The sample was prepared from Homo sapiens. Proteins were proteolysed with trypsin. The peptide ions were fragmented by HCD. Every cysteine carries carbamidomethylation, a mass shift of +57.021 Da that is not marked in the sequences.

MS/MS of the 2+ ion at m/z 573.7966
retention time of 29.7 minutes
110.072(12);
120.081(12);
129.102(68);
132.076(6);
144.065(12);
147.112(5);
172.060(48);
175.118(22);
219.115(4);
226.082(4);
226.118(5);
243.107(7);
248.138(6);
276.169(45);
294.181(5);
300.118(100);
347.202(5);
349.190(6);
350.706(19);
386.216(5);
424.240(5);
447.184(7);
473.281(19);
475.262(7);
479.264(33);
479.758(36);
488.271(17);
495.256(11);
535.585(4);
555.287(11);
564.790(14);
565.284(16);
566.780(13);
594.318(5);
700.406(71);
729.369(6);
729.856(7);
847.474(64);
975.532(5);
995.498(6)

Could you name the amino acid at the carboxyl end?
It is arginine (R).

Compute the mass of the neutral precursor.
1145.579 Da, the result of (m/z minus 1.00728) times 2.

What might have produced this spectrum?
[+42.0106]-EQFKPQATR 0.99

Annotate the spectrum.
imm(F) 120.081 | a1 144.065 | b1 172.060 | y1 175.118 | int. PQ 226.118 | y2 276.169 | b2 300.118 | y3 347.202 | y6²⁺ 350.706 | y7²⁺ 424.240 | b3 447.184 | y4 475.262 | y8-H2O²⁺ 479.264 | y8-NH3²⁺ 479.758 | y8²⁺ 488.271 | y5-NH3 555.287 | precursor-H2O²⁺ 564.790 | precursor-NH3²⁺ 565.284 | y6 700.406 | y7 847.474 | y8 975.532

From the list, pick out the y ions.
y1, y2, y3, y4, y6, y7 and y8.